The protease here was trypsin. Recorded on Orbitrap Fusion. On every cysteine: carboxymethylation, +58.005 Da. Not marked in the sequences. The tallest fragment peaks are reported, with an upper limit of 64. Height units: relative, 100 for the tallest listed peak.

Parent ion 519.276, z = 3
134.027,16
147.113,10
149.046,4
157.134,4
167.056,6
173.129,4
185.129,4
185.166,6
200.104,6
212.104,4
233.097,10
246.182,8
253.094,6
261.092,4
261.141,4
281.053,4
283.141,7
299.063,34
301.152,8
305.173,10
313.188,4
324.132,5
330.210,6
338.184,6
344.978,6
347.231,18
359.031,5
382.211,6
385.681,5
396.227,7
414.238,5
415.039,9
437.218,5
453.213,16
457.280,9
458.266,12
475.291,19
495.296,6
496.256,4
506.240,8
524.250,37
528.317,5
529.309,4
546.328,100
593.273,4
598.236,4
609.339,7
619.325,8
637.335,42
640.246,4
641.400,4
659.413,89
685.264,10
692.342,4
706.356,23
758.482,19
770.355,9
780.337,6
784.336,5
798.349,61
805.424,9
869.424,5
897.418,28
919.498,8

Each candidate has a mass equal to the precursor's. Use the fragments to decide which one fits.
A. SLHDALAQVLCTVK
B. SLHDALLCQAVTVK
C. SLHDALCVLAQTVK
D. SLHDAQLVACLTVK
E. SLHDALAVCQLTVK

SLHDALCVLAQTVK, labeled C. In terms of matched b and y ions, the counts are 8 for A, 8 for B, 15 for C, 7 for D and 8 for E.

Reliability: 99%
Ions assigned:
* 147.113 = y1
* 157.134 = AL-CO internal
* 173.129 = a2
* 185.129 = AL internal
* 200.104 = AQ internal
* 233.097 = CV-CO internal
* 246.182 = y2
* 253.094 = HD internal
* 261.092 = CV internal
* 283.141 = AQT-H2O internal
* 301.152 = AQT internal
* 313.188 = LAQ internal
* 324.132 = HDA internal
* 330.210 = y6^2
* 338.184 = b3
* 347.231 = y3
* 414.238 = LAQT internal
* 437.218 = LHDA internal
* 453.213 = b4
* 457.280 = y4-H2O
* 458.266 = y4-NH3
* 475.291 = y4
* 496.256 = a5
* 506.240 = b5-H2O
* 524.250 = b5
* 528.317 = y5-H2O
* 546.328 = y5
* 609.339 = a6
* 619.325 = b6-H2O
* 637.335 = b6
* 641.400 = y6-H2O
* 659.413 = y6
* 758.482 = y7
* 770.355 = a7
* 780.337 = b7-H2O
* 798.349 = b7
* 869.424 = a8
* 897.418 = b8
* 919.498 = y8